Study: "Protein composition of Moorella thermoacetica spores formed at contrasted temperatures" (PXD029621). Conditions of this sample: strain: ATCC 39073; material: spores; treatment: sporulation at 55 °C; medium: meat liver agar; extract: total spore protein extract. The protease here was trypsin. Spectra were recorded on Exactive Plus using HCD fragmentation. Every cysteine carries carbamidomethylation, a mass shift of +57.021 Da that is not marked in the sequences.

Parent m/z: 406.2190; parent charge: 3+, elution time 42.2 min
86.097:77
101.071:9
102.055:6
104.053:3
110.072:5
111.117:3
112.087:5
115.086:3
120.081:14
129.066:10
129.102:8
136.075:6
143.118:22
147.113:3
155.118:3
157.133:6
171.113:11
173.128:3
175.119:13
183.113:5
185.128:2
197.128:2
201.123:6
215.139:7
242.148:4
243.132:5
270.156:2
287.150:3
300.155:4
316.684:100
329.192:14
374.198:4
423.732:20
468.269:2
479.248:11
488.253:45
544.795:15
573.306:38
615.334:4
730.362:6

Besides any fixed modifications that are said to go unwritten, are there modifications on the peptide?
No, none.

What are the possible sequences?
{"AGLEVDFRPGR": "near certain"}

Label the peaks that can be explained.
175.119 [y(1)]; 329.192 [y(3)]; 316.684 [y(5)^2]; 374.198 [y(6)^2]; 423.732 [y(7)^2]; 488.253 [y(8)^2]; 544.795 [y(9)^2]; 573.306 [y(10)^2]; 129.066 [b(2)]; 242.148 [b(3)]; 468.269 [y(4)-NH3]; 615.334 [y(5)-NH3]; 730.362 [y(6)-NH3]; 479.248 [y(8)-H2O^2]; 101.071 [a(2)]; 143.118 [int(GL-CO)]; 171.113 [int(GL)]; 215.139 [int(LE-CO)]; 243.132 [int(LE)]; 300.155 [int(GLE)]; 86.097 [imm. L/I]; 102.055 [imm. E]; 112.087 [imm. R-NH3]; 120.081 [imm. F]

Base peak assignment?
At m/z 316.684 the ion is y(5)^2, which denotes the last 5 residues (FRPGR), charge 2+.